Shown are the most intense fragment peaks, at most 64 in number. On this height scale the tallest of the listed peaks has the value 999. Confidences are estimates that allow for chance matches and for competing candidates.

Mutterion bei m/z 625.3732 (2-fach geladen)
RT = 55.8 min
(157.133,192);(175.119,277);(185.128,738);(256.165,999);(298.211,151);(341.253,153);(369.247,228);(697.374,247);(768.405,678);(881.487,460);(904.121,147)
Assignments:
175.119: y1
697.374: y7
768.405: y8
881.487: y9
185.128: b2
256.165: b3
369.247: b4
157.133: a2
341.253: a4
298.211: internal LAL
Call: ALALIAATVGGHR (confidence 45%); ALALIAASVAGHR (confidence 45%)
Observed mass: 1248.732 Da

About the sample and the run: The sample material stems from Microbacterium sp. LEw-1055. Recorded for this sample: strain: Viu22. Enzyme used for proteolysis: trypsin. Instrument for these spectra: Q Exactive HF.